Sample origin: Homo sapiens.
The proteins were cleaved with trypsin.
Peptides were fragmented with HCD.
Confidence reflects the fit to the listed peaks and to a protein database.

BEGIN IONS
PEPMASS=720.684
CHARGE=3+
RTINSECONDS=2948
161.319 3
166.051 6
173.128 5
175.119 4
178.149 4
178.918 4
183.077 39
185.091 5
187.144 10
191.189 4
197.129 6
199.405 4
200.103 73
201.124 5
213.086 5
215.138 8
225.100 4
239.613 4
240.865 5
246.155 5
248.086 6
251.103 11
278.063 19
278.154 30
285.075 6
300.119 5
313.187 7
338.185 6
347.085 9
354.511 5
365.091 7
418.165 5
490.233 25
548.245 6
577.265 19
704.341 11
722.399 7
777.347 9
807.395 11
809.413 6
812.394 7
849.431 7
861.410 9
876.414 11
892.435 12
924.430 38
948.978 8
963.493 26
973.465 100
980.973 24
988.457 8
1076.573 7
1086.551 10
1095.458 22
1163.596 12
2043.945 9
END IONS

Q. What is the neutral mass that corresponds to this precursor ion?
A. First m/z − 1.00728, then × 3: 2159.030 Da.

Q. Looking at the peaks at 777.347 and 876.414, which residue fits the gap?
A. The match is valine (V): gap 99.067, residue mass 99.068.

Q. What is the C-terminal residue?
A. K, lysine.

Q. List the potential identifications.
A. AQISM(ox)TTTSHLPVAESPDMK
How sure: 99%
Not ruled out: none in contention

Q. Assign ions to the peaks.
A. y2 at 278.154; y4 at 490.233; y5 at 577.265; y7 at 777.347; y8 at 876.414; y9 at 973.465; y10 at 1086.551; y15^2 at 807.395; y17^2 at 924.430; y18^2 at 980.973; b2 at 200.103; b3 at 313.187; y17-CH4SO^2 at 892.435; y18-CH4SO^2 at 948.978; b2-NH3 at 183.077; internal IS-CO at 173.128; internal SP at 185.091; internal PV at 197.129; internal IS at 201.124; internal PD at 213.086; internal SH at 225.100; internal SPD at 300.119; internal SHL at 338.185

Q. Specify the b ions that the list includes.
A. b2 and b3.

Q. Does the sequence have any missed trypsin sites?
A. Zero missed sites.

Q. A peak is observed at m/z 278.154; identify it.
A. The annotation at m/z 278.154 is y2, which stands for the last 2 residues (MK), charge 1+.